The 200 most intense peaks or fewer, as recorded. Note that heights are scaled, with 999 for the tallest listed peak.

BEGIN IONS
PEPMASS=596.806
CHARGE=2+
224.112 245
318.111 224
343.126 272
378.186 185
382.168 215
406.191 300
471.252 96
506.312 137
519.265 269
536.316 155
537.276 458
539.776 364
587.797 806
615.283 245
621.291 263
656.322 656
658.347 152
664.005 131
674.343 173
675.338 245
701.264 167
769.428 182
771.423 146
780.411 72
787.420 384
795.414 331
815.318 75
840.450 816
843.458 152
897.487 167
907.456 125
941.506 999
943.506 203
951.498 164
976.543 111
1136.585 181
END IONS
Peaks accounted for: 406.191 [y3 +AC[Carbamidomethyl]R], 519.265 [y4 +L], 656.322 [y5 +H], 769.428 [y6 +L], 840.450 [y7 +A], 941.506 [y8 +T], 471.252 [y8++], 539.776 [y9++ +H], 537.276 [b6], 674.343 [b7 +H], 787.420 [b8 +L], 224.112 [a3], 587.797 [prec-H2O++]
Assignment: GGHTALHLAC[Carbamidomethyl]R (prob. 0.99)
Formula: C49H81N19O14S; Theoretical neutral mass: 1191.5931 Da; Matched intensity: 58%; Bonds covered: 7 of 10; Protein: NF-kappa-B inhibitor beta (Nfkbib, Q60778); Residues: 126-136; Protein's organism: Mus musculus; Neutral mass: 1191.597 Da

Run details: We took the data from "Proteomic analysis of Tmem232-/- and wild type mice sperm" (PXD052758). Derived from Mus musculus. Conditions of this sample: material: sperm from caudal epididymis; time: 8 weeks old; multiplexed genotypes: Tmem232 knockout and wild type. The peptides come from proteins digested with trypsin. The instrument used was timsTOF Pro. Charge deconvolution was applied to those fragments whose charge was readable.